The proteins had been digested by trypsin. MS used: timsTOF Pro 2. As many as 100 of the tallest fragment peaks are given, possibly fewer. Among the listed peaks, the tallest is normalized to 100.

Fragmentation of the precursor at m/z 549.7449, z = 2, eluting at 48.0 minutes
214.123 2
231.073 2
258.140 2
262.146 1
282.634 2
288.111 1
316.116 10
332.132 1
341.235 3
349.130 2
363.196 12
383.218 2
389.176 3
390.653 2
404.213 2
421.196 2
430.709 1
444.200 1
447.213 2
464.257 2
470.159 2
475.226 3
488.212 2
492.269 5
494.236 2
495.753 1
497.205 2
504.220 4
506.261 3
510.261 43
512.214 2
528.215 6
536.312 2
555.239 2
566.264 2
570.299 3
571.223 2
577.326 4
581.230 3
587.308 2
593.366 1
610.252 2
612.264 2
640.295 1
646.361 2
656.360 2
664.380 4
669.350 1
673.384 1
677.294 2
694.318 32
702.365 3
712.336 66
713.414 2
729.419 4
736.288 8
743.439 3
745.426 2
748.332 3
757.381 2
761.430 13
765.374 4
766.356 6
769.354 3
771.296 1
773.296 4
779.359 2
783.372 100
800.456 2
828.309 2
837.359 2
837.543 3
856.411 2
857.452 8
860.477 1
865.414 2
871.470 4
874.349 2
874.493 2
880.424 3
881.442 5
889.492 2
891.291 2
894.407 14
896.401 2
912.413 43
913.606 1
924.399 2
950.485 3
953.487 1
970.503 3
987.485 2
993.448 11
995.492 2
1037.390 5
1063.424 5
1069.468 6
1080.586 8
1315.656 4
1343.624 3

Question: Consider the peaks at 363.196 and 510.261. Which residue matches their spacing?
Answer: The gap equals 147.065 and corresponds to phenylalanine (F), which has a residue mass of 147.068.

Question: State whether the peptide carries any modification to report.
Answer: Yes. Mods: oxidation on W5.

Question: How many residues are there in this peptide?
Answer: 9 residues.

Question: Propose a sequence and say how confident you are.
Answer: DAEAW[Oxidation]FTSR [highly likely, 90%]

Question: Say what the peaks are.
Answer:
| m/z | ion |
|---|---|
| 262.146 | y2 |
| 363.196 | y3 |
| 510.261 | y4 |
| 712.336 | y5 |
| 783.372 | y6 |
| 912.413 | y7 |
| 736.288 | b6 |
| 894.407 | y7-18 |

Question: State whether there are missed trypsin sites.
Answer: It has none.

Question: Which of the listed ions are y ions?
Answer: y2, y3, y4, y5, y6 and y7.

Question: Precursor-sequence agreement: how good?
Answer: The calculated m/z equals 549.7462; accordingly, the error equals -2.3 ppm.

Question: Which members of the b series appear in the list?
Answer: b6.